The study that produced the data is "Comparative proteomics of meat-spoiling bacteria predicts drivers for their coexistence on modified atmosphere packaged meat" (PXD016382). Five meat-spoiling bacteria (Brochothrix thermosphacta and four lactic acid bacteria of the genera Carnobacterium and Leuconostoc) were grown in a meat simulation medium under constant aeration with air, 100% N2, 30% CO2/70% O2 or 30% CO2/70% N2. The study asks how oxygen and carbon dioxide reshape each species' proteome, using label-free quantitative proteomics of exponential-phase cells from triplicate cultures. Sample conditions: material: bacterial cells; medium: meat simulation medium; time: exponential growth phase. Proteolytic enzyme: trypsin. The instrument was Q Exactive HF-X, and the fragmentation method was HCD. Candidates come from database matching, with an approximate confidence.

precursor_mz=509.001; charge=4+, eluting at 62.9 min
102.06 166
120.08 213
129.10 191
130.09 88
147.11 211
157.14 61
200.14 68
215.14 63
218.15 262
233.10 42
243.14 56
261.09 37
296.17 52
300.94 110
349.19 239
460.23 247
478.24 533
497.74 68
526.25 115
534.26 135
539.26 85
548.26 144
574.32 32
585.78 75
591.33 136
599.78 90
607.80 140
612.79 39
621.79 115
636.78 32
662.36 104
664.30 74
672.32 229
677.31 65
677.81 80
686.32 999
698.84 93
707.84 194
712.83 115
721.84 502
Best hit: VNQIGTLTETFEAIEMAK with a calcium ion in place of two protons (+37.947 Da); the site is not settled
Estimated confidence: 40%
Neutral mass: 2031.975 Da
Peak assignments: 478.24 is y4; 218.15 is y2; 460.23 is y4-H2O; 349.19 is y3; 120.08 is imm F; 147.11 is y1; 129.10 is y1-H2O; 102.06 is imm E; 591.33 is y5; 662.36 is y6; 130.09 is y1-NH3; 200.14 is y2-H2O; 296.17 is y5++